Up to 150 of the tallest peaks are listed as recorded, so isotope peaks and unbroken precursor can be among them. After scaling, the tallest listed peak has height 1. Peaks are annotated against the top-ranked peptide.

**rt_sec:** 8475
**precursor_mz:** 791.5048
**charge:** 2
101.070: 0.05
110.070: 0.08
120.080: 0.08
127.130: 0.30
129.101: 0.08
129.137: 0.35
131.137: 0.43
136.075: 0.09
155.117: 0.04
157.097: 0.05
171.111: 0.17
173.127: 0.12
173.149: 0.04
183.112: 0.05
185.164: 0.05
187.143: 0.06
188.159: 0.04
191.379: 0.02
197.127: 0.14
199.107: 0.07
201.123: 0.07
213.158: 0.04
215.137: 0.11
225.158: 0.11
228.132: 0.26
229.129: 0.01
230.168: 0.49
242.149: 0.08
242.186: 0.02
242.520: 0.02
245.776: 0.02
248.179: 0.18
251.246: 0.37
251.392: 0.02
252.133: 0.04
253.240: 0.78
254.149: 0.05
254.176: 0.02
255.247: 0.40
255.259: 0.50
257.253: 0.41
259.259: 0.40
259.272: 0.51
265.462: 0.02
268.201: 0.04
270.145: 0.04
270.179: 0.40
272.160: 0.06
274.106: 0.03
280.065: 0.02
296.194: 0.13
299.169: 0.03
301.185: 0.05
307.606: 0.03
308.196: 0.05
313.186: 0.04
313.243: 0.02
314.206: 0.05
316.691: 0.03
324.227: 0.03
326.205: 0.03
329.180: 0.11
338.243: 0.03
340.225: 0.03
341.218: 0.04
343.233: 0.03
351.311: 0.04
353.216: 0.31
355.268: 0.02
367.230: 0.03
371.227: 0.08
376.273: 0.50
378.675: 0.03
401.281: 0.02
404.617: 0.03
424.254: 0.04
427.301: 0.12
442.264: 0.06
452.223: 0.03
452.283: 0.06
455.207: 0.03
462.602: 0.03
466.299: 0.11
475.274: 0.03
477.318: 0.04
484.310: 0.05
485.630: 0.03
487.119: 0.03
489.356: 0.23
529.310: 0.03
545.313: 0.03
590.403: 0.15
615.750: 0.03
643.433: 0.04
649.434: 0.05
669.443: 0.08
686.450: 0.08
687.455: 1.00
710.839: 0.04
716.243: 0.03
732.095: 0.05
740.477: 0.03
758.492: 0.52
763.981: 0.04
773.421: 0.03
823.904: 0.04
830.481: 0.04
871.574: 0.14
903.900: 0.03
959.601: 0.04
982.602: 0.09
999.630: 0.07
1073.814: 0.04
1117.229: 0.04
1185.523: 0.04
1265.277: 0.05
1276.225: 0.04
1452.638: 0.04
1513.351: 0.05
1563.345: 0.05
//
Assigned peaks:
y1	376.273
y2	489.356
y3	590.403
y4	687.455
y5	758.492
y6	871.574
y7	999.630
b2	171.111
b3	270.179
b5	484.310
y4-H2O	669.443
y5-H2O	740.477
y7-NH3	982.602
b5-H2O	466.299
a3	242.186
int. APT-H2O	252.133
int. APT	270.145
int. VLT-H2O	296.194
int. QIA	313.186
int. VLT	314.206
int. TVQ	329.180
int. VQI	341.218
int. GVLT	371.227
int. LTVQ	442.264
imm(Q)	101.070
intact tag	230.168
reporter	127.130
reporter	129.137
reporter	131.137
Proposed sequence: LGVLTVQIAPTIK[TMT6plex]
Reliability: highly likely
Competing matches: LGVTLVQIAPTIK[TMT6plex] (less likely)
The peaks leave doubt about the order of one residue pair.
Modifications: a TMT 6/10/11-plex tag on K13; Formula: C71[13C]4H133N16[15N]O19; Error: -7.4 ppm; Protein match: Ig-like domain-containing protein (MGAL_10B033391, A0A8B6F4R8); Neutral mass: 1580.995 Da; Order not shown by the fragments: L1-G2, L4-T5

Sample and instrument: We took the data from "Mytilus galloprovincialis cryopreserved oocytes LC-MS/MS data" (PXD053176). Sample from Mytilus galloprovincialis. Experimental condition: material: oocytes; multiplexed conditions: seawater control, DMSO 1.5 M, ethylene glycol 1.5 M, each cryoprotectant with flash freezing or monitored slow freezing; fraction: 7. Digestion protease: trypsin. The mass spectrometer was LTQ Orbitrap Elite.